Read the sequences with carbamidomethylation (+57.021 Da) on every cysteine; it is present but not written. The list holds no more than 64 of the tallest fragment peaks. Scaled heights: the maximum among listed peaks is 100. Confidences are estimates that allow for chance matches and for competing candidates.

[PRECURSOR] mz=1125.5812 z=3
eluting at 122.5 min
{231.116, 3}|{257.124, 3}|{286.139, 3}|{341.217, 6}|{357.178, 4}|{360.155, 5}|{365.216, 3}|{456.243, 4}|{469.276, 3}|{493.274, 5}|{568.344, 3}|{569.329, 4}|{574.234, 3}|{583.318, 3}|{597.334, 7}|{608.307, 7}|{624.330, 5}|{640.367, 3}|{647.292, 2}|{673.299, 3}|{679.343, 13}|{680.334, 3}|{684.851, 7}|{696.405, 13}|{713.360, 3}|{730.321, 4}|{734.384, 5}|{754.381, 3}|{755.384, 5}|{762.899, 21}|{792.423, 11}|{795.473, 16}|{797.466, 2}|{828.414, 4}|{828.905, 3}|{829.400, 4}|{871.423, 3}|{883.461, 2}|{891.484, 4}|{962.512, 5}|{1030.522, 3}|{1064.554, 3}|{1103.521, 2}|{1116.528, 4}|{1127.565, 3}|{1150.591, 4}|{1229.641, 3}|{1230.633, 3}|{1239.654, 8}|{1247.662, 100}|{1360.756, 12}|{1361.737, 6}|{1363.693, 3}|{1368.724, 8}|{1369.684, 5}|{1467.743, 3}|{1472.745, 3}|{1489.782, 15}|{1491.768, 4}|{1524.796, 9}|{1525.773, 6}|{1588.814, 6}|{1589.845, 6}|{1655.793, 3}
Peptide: LVQAGQVVSEDIEVGMMVEIPSTAVIADQFAK
Certainty: very high
Modifications: none; Formula: C148H244N36O49S2; Intensity explained: 66%; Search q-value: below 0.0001; From protein: Phosphoenolpyruvate-protein phosphotransferase (BATR1942_04720, A0ABM5LVL8); Organism: Bacillus atrophaeus; Neutral mass: 3373.722 Da
Identified fragments: internal MV = 231.116, internal QAG = 257.124, internal EVG = 286.139, b3+ = 341.217, internal PSTA = 357.178, y3+ = 365.216, internal PSTAV = 456.243, b5+ = 469.276, y4+ = 493.274, internal PSTAVI = 569.329, b6+ = 597.334, y5+ = 608.307, y12++ = 624.330, y6+ = 679.343, b7+ = 696.405, y7+ = 792.423, b8+ = 795.473, y8+ = 891.484, y9+ = 962.512, y11+ = 1150.591, y12-H2O+ = 1229.641, y12-NH3+ = 1230.633, b12+ = 1239.654, y12+ = 1247.662, y13+ = 1360.756, b13+ = 1368.724, b14+ = 1467.743, y14-NH3+ = 1472.745, y14+ = 1489.782, b15+ = 1524.796

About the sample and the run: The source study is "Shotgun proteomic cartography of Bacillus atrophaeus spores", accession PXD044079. Species sampled: Bacillus atrophaeus ATCC 9372. Protein digestion was performed with trypsin. Analysis was carried out on Q Exactive HF.